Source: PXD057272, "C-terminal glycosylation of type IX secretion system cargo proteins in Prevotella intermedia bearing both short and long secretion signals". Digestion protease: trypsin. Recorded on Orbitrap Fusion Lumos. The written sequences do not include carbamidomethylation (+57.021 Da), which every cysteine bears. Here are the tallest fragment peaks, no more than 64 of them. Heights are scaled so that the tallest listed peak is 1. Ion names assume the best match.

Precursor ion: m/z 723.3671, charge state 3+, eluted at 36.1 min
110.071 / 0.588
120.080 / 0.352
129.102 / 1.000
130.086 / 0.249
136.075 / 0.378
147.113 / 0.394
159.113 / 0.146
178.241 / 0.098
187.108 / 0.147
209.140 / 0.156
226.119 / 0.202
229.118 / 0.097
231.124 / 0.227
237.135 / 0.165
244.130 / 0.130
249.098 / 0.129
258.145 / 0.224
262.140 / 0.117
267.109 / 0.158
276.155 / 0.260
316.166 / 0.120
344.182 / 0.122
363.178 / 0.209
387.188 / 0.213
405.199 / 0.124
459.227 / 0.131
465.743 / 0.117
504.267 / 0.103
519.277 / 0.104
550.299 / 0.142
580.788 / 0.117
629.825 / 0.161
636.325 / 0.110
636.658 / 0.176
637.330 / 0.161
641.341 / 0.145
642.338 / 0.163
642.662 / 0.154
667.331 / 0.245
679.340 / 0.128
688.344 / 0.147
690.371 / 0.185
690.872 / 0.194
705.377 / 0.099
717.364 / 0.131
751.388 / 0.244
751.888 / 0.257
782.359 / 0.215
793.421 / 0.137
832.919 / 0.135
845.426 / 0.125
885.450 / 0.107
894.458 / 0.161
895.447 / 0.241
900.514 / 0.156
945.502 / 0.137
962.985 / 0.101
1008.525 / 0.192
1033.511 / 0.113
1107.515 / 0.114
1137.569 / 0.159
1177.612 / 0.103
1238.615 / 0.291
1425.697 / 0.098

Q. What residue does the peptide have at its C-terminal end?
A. Lysine [K].

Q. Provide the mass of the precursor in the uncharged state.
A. First m/z − 1.00728, then × 3: 2167.079 Da.

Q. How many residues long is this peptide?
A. 18 residues in total.

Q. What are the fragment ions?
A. {"147.113": "y(1) +K", "276.155": "y(2) +E", "405.199": "y(3) +E", "504.267": "y(4) +V", "667.331": "y(5) +Y", "782.359": "y(6) +D", "895.447": "y(7) +I", "1008.525": "y(8) +L", "1137.569": "y(9) +E", "1238.615": "y(10) +T", "688.344": "y(11)^2 +H", "894.458": "y(15)^2", "962.985": "y(16)^2 +H", "244.130": "b(2) +DK", "793.421": "b(7)", "465.743": "b(8)^2 +H", "580.788": "b(10)^2 +TE", "637.330": "b(11)^2 +L", "751.388": "b(13)^2 +ID", "832.919": "b(14)^2 +Y", "129.102": "y(1)-H2O", "130.086": "y(1)-NH3", "258.145": "y(2)-H2O", "387.188": "y(3)-H2O", "679.340": "y(11)-H2O^2", "885.450": "y(15)-H2O^2", "226.119": "b(2)-H2O", "363.178": "b(3)-H2O", "717.364": "prec-H2O^3", "209.140": "internal-HV-CO", "229.118": "internal-VE", "237.135": "internal-HV", "344.182": "internal-TEL", "110.071": "H immonium", "136.075": "Y immonium", "751.888": "b(13)^2+i"}

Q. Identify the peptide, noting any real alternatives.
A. DKHVEAIHTELIDYVEEK
P(correct): 99%

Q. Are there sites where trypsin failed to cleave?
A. Cleavage did not occur after K2; the total is 1.

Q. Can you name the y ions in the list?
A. y1, y2, y3, y4, y5, y6, y7, y8, y9, y10, y11, y15 and y16.